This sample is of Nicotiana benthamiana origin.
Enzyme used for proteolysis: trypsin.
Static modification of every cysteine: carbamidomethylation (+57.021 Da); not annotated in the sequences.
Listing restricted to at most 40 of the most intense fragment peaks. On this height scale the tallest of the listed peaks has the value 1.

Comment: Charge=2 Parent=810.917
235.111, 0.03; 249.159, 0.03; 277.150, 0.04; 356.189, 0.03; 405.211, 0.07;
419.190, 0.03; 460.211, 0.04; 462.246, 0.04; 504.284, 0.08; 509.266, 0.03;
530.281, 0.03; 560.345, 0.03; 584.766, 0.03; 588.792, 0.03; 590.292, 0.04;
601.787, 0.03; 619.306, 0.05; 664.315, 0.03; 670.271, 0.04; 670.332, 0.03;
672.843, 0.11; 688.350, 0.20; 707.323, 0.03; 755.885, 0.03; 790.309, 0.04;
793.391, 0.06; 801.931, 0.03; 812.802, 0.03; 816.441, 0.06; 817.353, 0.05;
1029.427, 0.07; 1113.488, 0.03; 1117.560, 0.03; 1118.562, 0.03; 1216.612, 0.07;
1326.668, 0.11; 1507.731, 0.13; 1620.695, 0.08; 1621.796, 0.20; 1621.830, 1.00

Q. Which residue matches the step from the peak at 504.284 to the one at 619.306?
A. With a residue mass of 115.027, aspartate (D) matches the gap of 115.022.

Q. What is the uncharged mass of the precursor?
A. Mass (neutral) 1619.819 Da, computed as (m/z − 1.00728) × 2.

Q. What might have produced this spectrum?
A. LYQVDWKPESVEK 99%

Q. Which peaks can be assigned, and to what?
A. 688.350 = y6, 1507.731 = y12, 1326.668 = y11-H2O, 672.843 = y11²⁺, 504.284 = b4, 405.211 = b3, 1216.612 = y10, 816.441 = y7, 619.306 = b5, 277.150 = b2, 1118.562 = y9 isotope, 249.159 = a2, 1117.560 = y9, 670.332 = y6-H2O

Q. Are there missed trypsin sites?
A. No, none.

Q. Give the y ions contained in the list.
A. y6, y7, y9, y10, y11 and y12.

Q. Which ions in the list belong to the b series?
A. b2, b3, b4 and b5.